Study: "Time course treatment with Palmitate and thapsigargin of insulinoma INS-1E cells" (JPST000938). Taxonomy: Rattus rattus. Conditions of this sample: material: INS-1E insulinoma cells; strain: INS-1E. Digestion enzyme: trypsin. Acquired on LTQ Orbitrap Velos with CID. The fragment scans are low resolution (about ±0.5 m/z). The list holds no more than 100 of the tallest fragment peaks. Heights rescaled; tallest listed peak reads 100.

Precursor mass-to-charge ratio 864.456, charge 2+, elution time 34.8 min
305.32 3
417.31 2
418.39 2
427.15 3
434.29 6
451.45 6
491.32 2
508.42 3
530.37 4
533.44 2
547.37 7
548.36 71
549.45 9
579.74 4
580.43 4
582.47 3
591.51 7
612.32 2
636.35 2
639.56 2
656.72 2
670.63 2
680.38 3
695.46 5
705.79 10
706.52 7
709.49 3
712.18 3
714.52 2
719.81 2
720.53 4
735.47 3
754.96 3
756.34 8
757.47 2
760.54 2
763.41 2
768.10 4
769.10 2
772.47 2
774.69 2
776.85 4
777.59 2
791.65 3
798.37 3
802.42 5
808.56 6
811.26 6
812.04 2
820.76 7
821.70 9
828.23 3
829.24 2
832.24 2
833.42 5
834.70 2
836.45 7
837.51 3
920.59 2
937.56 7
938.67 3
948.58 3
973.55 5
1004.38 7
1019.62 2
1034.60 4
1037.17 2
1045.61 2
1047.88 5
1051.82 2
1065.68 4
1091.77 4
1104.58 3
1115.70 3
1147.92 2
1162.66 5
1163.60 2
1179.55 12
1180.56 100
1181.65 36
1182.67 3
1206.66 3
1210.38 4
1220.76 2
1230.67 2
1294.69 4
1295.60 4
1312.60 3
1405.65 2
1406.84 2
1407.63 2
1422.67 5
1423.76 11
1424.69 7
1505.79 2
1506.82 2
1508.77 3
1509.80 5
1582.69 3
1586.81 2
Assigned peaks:
mz,ion
451.45,y1
491.32,b2
530.37,y2-H2O
548.36,y2
549.45,y2 M+1
709.49,b3
791.65,y4
808.56,b4
920.59,y5
937.56,b5
938.67,b5 M+1
1019.62,y6
1065.68,b6
1162.66,b7-H2O
1180.56,b7
1181.65,b7 M+1
1294.69,y8
1295.60,y8 M+1
Candidate peptides: {"[iTRAQ8plex]-EGW[Dioxidation]VEQDPK[iTRAQ8plex]": "good, 90%"}
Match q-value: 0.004 | Observed mass: 1726.897 Da | Order not shown by the fragments: none